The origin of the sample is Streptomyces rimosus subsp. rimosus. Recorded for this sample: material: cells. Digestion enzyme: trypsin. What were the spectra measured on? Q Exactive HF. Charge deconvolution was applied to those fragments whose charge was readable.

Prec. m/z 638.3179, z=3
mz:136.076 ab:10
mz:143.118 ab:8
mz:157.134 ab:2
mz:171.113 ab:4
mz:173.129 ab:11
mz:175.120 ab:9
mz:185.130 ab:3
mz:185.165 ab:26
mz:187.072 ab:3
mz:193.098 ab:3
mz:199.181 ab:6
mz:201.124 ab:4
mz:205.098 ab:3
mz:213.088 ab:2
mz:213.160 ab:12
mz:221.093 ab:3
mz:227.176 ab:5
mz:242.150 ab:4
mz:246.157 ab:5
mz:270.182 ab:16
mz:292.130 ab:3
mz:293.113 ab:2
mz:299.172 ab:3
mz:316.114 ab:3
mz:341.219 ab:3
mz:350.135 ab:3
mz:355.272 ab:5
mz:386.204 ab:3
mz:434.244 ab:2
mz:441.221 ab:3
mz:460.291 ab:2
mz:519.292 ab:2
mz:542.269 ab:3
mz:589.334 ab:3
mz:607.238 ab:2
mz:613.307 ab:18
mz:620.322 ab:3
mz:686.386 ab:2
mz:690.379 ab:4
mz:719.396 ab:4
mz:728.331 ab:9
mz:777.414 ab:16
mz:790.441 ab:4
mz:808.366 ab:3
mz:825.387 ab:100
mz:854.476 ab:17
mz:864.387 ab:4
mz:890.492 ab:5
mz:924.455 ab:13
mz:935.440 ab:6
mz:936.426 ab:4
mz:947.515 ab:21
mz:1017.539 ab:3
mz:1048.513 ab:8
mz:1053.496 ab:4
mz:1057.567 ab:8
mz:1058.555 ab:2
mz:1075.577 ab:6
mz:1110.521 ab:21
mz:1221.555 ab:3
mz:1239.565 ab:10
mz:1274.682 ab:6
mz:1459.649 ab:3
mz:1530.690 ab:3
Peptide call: LVGIAGYEGEVPDATHER (very strong)
Chemical formula: C83H129N23O29
Calculated monoisotopic mass: 1911.9327 Da
Bonds covered: 14 of 17
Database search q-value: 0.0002
Source protein: D-threonine aldolase (SRIMR7_14470, A0ABY3YZM6)
Position in protein: 229-246
Order not shown by the fragments: L1-V2, G6-Y7, H16-E17
Fragment assignments:
y1+ 175.120
y3+ 441.221
y4+ 542.269
y5+ 613.307
y6+ 728.331
y7+ 825.387
y8+ 924.455
y9+ 1053.496
y10+ 1110.521
y11+ 1239.565
y13+ 1459.649
y14+ 1530.690
b2+ 213.160
b3+ 270.182
y7-NH3+ 808.366
y11-H2O+ 1221.555
a2+ 185.165
internal GI-CO 143.118
internal IA-CO 157.134
internal GI 171.113
internal IA 185.130
internal EG 187.072
internal GY-CO 193.098
internal PD 213.088
internal GY 221.093
internal GIA 242.150
internal AGY 292.130
internal YE 293.113
internal GIAG 299.172
internal EGE 316.114
internal VGIA 341.219
internal GYE 350.135
Imm-Y 136.076